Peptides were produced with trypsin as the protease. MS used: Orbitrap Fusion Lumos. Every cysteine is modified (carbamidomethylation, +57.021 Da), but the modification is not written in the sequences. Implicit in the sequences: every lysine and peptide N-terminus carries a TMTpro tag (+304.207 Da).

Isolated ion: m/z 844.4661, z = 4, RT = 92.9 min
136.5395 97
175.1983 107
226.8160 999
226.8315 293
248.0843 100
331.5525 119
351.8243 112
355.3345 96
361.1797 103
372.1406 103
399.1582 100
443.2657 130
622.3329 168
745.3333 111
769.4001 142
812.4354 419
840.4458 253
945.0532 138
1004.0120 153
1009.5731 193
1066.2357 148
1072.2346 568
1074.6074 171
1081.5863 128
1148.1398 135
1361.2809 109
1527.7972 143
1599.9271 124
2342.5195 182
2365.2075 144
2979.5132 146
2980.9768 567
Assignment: TESFAQLFEESLKEIETRPGSIVR (0.90)
Modified residues: only the fixed ones | Formula: C138[13C]14H246N34[15N]4O47 | Matched intensity: 18% | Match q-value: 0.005
Ions assigned:
m/z 443.2657: y8 2+
m/z 622.3329: b3
m/z 769.4001: b4
m/z 840.4458: b5
m/z 945.0532: y14 2+
m/z 1009.5731: y15 2+
m/z 1081.5863: b7